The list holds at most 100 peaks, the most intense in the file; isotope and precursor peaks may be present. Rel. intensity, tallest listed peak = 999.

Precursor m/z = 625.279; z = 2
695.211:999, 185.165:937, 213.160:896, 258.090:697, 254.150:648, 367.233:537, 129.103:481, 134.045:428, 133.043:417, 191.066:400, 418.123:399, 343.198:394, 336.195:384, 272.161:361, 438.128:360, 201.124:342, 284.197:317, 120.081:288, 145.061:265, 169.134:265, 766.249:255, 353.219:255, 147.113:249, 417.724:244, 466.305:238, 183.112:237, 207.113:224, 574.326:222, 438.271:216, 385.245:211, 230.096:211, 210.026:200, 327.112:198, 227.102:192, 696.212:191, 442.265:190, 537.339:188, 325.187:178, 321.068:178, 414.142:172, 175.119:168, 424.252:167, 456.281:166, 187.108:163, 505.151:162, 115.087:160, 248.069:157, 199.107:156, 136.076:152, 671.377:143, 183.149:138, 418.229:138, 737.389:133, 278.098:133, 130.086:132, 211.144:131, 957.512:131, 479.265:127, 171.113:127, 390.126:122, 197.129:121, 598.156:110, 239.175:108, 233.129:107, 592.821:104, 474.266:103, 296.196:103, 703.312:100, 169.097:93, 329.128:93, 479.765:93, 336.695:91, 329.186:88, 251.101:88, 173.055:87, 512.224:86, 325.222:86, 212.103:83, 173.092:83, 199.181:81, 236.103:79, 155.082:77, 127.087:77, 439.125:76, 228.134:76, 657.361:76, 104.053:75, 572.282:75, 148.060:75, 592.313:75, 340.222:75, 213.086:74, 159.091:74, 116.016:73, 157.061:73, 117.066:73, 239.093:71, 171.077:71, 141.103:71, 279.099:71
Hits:
1) IVATVAPC(cam)C(cam)SGD	high, 99%
Mods: carbamidomethylation on C8 and carbamidomethylation on C9 | Formula: C50H84N14O19S2 | Bonds covered: 10 of 11 | Specificity: one end was not made by the enzyme | Residues whose order the peaks leave open: I1-V2
Peak annotations: 134.045 y1+, 191.066 y2+, 278.098 y3+, 438.128 y4+, 598.156 y5+, 695.211 y6+, 766.249 y7+, 213.160 b2+, 284.197 b3+, 385.245 b4+, 173.055 y2-H2O+, 367.233 b4-H2O+, 466.305 b5-H2O+, 537.339 b6-H2O+, 185.165 a2+, 254.150 int(VAT-H2O), 272.161 int(VAT), 329.128 int(APC(cam)), 343.198 int(ATVA), 418.123 int(PC(cam)C(cam)), 505.151 int(PC(cam)C(cam)S), 133.043 imm(C(cam)), 696.212 y6+ M+1

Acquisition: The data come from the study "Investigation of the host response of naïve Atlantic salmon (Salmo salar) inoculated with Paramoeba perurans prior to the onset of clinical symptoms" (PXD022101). The origin of the sample is Salmo salar. Naive Atlantic salmon were challenged with the amoeba Paramoeba perurans, the cause of amoebic gill disease, and gill and serum were sampled from unchallenged controls and at 2, 3, 4, 7, 9, 11 and 14 days post-inoculation (four fish per timepoint). Label-free proteomics compared each timepoint with naive controls to characterise the early host immune response. This deposit holds serum runs only. Recorded for this sample: material: blood serum. Peptides were produced with trypsin as the protease. The peptide ions were fragmented by HCD; the mass spectrometer was Q Exactive.